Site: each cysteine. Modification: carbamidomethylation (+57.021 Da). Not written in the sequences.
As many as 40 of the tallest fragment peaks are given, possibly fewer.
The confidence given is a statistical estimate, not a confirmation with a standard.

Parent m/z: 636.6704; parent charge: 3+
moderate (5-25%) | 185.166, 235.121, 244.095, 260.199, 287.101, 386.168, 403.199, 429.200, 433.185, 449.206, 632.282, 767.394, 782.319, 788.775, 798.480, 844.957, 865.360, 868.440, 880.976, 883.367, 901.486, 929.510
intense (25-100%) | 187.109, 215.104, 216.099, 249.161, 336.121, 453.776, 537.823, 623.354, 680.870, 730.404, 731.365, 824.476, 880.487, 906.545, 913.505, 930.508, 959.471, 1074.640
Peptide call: GDYIVDGNPAPHDILAIK
How sure: 90%
PTMs: none; Chemical formula: C86H134N22O27; Theoretical neutral mass: 1906.9789 Da; Error: +5.5 ppm; Explained intensity: 43%; Cleavages seen: 7 of 17; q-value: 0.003; Order not shown by the fragments: G1-Y3, G7-N8, P9-A10, P11-A16, I17-K18
Peak identities:
mz,ion
260.199,y2
906.545,y8
453.776,y8++
1074.640,y10
537.823,y10++
623.354,y12++
680.870,y13++
730.404,y14++
336.121,b3
449.206,b4
287.101,int DGN
386.168,int VDGN

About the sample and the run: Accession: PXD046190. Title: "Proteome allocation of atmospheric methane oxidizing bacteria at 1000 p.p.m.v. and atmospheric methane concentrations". Organisms in this study: Methylocystis rosea SV97 and Methylocapsa palsarum. Experimental condition: strain: MG08; material: cells from filter culture. Protease for the digest: trypsin. Fragment spectra were generated by HCD and measured on Orbitrap Exploris 480.